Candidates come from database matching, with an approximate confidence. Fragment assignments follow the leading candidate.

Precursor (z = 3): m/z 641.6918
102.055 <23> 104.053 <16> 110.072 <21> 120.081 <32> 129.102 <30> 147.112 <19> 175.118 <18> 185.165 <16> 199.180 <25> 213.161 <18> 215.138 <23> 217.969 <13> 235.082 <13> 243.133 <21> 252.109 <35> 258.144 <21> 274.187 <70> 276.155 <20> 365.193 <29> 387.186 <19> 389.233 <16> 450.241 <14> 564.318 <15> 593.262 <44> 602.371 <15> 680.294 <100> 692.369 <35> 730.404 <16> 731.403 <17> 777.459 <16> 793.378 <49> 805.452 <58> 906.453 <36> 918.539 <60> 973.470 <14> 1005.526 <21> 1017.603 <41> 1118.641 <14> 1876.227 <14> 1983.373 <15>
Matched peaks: 147.112: y1 +K | 276.155: y2 +E | 593.262: y5 +GME | 680.294: y6 +S | 793.378: y7 +L | 906.453: y8 +L | 1005.526: y9 +V | 243.133: b2 +LE | 564.318: b5 +ALH | 692.369: b6 +Q | 805.452: b7 +I | 918.539: b8 +L | 1017.603: b9 +V | 129.102: y1-H2O | 258.144: y2-H2O | 387.186: y3-H2O | 215.138: a2 | 777.459: a7 | 185.165: int. LV-CO | 213.161: int. LV | 450.241: int. ALHQ | 102.055: E immonium | 104.053: M immonium | 110.072: H immonium
ID: LEALHQILVLLSGMEEK - 0.99
Modified residues: none | Monoisotopic mass: 1922.0547 Da | Share of listed intensity explained: 67% | Backbone bonds with an ion: 11 of 16 | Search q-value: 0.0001 | Protein match: Probable E3 ubiquitin-protein ligase HERC1 (HERC1, Q15751) | Location: 1638-1654 | Neutral mass: 1922.054 Da | Residues the ladder does not order: L1-E2, A3-H5, G13-E15

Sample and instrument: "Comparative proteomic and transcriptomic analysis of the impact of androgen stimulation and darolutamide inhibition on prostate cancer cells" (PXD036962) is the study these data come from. Source species: Homo sapiens. The proteins underwent trypsin digestion. Mass spectrometer Q Exactive Plus, fragmentation HCD.